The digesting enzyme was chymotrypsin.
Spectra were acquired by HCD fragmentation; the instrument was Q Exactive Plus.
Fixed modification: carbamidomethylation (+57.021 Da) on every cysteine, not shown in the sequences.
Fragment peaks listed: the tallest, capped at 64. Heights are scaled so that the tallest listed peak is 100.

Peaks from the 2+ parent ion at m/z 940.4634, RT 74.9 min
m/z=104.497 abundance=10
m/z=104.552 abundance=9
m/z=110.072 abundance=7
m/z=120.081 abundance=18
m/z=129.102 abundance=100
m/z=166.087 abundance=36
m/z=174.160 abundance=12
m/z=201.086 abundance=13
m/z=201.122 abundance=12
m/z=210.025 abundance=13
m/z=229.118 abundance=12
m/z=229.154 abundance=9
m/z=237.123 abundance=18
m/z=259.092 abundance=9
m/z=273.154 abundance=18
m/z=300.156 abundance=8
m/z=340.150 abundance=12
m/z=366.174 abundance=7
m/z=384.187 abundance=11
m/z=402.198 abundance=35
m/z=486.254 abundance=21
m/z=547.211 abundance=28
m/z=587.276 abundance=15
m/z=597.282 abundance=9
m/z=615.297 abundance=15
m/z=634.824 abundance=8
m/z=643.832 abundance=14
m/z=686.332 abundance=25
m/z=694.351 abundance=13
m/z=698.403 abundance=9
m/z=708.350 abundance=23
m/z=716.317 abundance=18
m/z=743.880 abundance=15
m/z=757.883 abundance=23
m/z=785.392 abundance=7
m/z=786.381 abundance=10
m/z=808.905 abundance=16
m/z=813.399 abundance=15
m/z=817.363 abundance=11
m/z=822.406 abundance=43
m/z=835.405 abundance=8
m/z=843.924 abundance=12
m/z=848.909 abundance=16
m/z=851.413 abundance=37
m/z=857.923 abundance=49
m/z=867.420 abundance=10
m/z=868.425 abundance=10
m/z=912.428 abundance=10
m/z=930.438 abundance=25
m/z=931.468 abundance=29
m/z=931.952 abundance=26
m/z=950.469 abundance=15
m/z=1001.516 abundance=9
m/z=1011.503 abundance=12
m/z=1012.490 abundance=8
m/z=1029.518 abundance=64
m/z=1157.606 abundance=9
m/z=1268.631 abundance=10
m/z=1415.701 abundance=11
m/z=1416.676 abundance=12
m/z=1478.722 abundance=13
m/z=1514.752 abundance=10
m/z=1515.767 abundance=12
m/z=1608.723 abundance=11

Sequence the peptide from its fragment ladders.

The precursor sits at m/z 940.4634 with charge 2+, so the neutral mass is 1878.912 Da.

The y ladder begins at 19.018 (water plus a proton) and is read from the C-terminus:
y1 166.087: +147.069 = F
y2 237.123: +71.036 = A
y 851.413: +614.290 = a stretch of undetermined residues
y 950.469: +99.056 = V
y 1478.722: +528.253 = a stretch of undetermined residues
Gap between the last y ion and the whole peptide (MH+): 401.20 = a stretch of undetermined residues

Stepping through the b ions from the N-terminus, beginning from a proton (1.007):
b 273.154: +272.147 = a stretch of undetermined residues
b 402.198: +129.044 = E
b 587.276: +185.078 = a gap consistent with A + N, or G + Q
b 716.317: +129.041 = E
b 817.363: +101.046 = T
b 930.438: +113.075 = L/I
b 1029.518: +99.080 = V
b 1157.606: +128.088 = K
b 1415.701: +258.095 = a gap consistent with E + E
b 1514.752: +99.051 = V
Remaining mass between the last b ion and MH+ - H2O: 347.16 = a stretch of undetermined residues

Across the two ladders, b 1514.752 to the complement of y 237.123: 129.05 = E

Together the steps give [272.147]E[185.078]ETLVK[258.095]VEAF, with each open stretch written as its mass. Leu and Ile weigh the same, so both are written L.

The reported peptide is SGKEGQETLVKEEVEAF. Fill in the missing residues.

- SGK: calculated 272.148, observed 272.147
- GQ: calculated 185.080, observed 185.078
- EE: calculated 258.085, observed 258.095
Total: 1878.921 Da calculated, 1878.912 Da from the precursor.

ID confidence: very high
Ion assignments: y1 at 166.087, y2 at 237.123, y7 at 851.413, y8 at 950.469, y13 at 1478.722, y15 2+ at 868.425, b3 at 273.154, b4 at 402.198, b6 at 587.276, b7 at 716.317, b8 at 817.363, b9 at 930.438, b10 at 1029.518, b11 at 1157.606, b12 2+ at 643.832, b13 at 1415.701, b13 2+ at 708.350, b14 at 1514.752, b14 2+ at 757.883, b15 2+ at 822.406, b16 2+ at 857.923, b4-H2O at 384.187, b9-H2O at 912.428, b10-H2O at 1011.503, b10-NH3 at 1012.490, b12-H2O at 1268.631, b12-H2O 2+ at 634.824, b15-H2O 2+ at 813.399, b16-H2O 2+ at 848.909, a10 at 1001.516, prec-H2O 2+ at 931.468, prec-NH3 2+ at 931.952, EA internal at 201.086, EV-CO internal at 201.122, EV internal at 229.118, EE internal at 259.092, VEA internal at 300.156, VKEE internal at 486.254, F immonium at 120.081, b14 isotope at 1515.767